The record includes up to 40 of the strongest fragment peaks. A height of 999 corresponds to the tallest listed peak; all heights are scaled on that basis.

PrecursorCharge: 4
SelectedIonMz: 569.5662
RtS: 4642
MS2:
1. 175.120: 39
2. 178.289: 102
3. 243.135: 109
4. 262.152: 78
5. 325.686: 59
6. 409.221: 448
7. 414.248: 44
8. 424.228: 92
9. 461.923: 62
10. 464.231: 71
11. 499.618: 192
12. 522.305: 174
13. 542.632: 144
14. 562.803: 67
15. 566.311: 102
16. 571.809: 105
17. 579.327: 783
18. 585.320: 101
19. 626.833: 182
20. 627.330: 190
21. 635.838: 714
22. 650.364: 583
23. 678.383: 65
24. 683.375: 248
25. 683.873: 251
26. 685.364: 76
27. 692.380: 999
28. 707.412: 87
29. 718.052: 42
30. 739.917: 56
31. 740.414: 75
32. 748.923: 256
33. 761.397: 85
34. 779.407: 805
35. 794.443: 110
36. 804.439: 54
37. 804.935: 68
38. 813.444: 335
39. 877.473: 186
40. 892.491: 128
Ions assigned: 692.38: b12++, 779.41: y7+, 579.33: y5+, 635.84: b11++, 650.36: y6+, 409.22: y3+, 813.44: b14++, 748.92: b13++, 683.87: b12-NH3++, 683.38: b12-H2O++, 499.62: b13+++, 627.33: b11-NH3++, 877.47: b16++, 626.83: b11-H2O++, 522.31: y4+, 542.63: b14+++, 892.49: y8+, 243.14: int. EL, 571.81: b10++, 566.31: b15+++, 585.32: b16+++, 424.23: b11+++, 761.40: y7-H2O+, 262.15: y2+, 740.41: b13-NH3++, 804.94: b14-NH3++, 562.80: b10-H2O++, 461.92: b12+++, 325.69: y6++, 739.92: b13-H2O++, 804.44: b14-H2O++, 175.12: y1+
Plausible peptides: {"QAKKDLSEELQILEAGLFSR": "secure"}
PTMs: none
Calculated monoisotopic mass: 2274.2220 Da
Precursor mass error: +6.0 ppm
Intensity explained: 93%
Bond coverage: 10 of 19
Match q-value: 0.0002
Protein's organism: Escherichia coli
Measured neutral mass: 2274.236 Da
Order taken from the database: Q1-L10

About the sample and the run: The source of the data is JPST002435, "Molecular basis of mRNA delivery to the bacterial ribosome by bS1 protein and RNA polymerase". Sample origin: Escherichia coli. Recorded for this sample: fraction: peptide SEC fraction 8. The digesting enzyme was trypsin. Acquired on Orbitrap Fusion Lumos with HCD.